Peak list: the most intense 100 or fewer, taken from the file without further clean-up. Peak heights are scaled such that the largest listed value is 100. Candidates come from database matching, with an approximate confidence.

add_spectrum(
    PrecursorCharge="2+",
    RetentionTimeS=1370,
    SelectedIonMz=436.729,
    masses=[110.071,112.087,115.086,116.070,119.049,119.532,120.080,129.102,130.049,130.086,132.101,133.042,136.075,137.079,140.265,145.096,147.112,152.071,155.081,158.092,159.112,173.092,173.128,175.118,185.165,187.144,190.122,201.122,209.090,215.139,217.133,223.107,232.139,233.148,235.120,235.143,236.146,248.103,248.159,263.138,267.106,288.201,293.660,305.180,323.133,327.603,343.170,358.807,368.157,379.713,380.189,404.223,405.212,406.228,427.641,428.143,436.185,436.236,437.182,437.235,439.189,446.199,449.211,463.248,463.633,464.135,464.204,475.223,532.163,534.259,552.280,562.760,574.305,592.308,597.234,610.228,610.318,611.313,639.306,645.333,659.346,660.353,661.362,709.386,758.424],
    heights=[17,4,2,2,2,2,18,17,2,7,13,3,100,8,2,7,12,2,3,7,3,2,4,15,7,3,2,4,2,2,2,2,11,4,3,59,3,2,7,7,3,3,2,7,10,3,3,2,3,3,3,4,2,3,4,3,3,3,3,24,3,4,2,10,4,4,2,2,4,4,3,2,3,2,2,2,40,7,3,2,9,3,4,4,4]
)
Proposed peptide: YVFGTGTK (confident)
Mods: none; Calculated monoisotopic mass: 871.4440 Da; Bonds covered: 7 of 7; Measured neutral mass: 871.443 Da; Order taken from the database: none
Peak assignments:
imm F	120.080
y1-18	129.102
y1-17	130.086
imm Y	136.075
imm Y isotope	137.079
y1	147.112
a2	235.143
a2 isotope	236.146
y2	248.159
b2	263.138
y3	305.180
internal VFGT	405.212
y4	406.228
y5	463.248
y6-18	592.308
y6	610.318
y7	709.386

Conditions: The sample is from Homo sapiens. Sample conditions: material: urine; clinical group: healthy; extract: protein fraction (ultrafiltration retentate, digested); fraction: fraction 3-5; method: LC-MS/MS, Q Exactive. Tandem mass spectra were obtained by HCD.